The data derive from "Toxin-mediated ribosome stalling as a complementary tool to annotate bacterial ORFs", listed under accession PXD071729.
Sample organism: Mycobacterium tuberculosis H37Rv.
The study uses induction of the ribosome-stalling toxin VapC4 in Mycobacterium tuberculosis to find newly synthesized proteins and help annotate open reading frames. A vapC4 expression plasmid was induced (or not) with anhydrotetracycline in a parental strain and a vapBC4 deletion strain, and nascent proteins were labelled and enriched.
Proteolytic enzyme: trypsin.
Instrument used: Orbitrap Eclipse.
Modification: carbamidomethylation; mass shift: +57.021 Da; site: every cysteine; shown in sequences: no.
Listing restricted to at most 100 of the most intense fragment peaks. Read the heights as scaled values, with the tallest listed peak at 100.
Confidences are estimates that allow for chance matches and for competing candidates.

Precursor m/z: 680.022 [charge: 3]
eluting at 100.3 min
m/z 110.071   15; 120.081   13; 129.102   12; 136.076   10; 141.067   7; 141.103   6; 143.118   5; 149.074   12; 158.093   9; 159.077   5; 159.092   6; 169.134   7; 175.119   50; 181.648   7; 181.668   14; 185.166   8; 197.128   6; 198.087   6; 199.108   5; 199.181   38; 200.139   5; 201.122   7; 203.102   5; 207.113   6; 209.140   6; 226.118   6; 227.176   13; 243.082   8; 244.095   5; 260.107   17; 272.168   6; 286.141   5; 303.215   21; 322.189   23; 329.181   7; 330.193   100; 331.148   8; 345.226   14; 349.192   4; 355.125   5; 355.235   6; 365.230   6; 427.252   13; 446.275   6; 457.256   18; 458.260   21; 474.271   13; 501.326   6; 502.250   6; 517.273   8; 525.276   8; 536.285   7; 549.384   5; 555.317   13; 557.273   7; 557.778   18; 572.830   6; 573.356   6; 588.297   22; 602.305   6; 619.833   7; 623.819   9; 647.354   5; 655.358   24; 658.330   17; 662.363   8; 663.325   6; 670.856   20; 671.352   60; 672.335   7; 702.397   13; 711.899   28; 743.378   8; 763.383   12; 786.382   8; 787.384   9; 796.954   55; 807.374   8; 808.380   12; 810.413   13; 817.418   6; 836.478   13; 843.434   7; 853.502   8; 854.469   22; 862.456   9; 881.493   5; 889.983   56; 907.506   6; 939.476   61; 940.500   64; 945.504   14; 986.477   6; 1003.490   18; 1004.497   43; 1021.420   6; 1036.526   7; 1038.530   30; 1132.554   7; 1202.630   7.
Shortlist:
  MQADGLIAENAAPAGTPVRR - 0.90
Chemical formula: C85H144N28O28S
Matched intensity: 26%
Backbone bonds with an ion: 9 of 19
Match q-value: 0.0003
Precursor neutral mass: 2037.044 Da
Explained peaks: {"y1-NH3": 158.093, "y1": 175.119, "int. PAG": 226.118, "b2-NH3": 243.082, "int. ADG": 244.095, "b2": 260.107, "int. DGL": 286.141, "b3": 331.148, "y8 2+": 427.252, "y11 2+": 555.317, "y12 2+": 619.833, "y13 2+": 655.358, "y14 2+": 711.899, "y16 2+": 796.954, "y8-NH3": 836.478, "y8": 853.502, "y17 2+": 854.469, "y18 2+": 889.983, "y9-NH3": 907.506, "y19-NH3 2+": 945.504}
Further peaks fit a co-eluting peptide: LIQPVAM[Oxidation]DEGLR/2 at m/z 679.36, with b2 227.176, y3 345.226, b3 355.235, y4 474.271, y7 807.374, y9 1003.490